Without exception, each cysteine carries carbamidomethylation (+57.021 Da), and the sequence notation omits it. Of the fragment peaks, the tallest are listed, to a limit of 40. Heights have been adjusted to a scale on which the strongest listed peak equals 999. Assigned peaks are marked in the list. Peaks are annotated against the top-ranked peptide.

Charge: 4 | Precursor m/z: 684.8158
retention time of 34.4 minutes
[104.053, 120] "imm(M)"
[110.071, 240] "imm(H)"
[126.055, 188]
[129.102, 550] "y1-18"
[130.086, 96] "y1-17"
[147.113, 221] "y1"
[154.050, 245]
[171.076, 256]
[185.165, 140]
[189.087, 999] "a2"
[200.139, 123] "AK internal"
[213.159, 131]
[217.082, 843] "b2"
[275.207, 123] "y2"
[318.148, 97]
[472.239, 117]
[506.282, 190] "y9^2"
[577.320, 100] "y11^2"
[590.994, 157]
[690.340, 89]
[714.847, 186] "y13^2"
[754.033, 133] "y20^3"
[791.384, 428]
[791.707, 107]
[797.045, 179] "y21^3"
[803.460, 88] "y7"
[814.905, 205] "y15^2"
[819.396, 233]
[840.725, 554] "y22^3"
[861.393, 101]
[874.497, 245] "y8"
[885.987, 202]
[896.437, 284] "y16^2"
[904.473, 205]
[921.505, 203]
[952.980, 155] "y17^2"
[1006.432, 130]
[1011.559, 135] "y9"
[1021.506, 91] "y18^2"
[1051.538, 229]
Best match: SEMEM(+15.99)AHLYSLCDAAHAQTEVAKK
ID confidence: 60%
Not ruled out: SEM(+15.99)EMAHLYSLCDAAHAQTEVAKK (40%)
Organism: Homo sapiens
Observed mass: 2735.234 Da
Apparently also in the isolation window: VAM(+15.99)FLTDSNNIK (2+), giving b3 318.148, y6 690.340, y7 791.384, y8 904.473, y9 1051.538

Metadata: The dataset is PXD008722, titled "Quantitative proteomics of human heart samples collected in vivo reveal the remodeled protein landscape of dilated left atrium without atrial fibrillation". This sample is of Homo sapiens origin. Experimental condition: material: right atrium biopsy; clinical group: mitral valve regurgitation; fraction: 4. Enzymatic digestion was performed using trypsin. For these measurements the instrument was Q Exactive and fragmentation was done by HCD.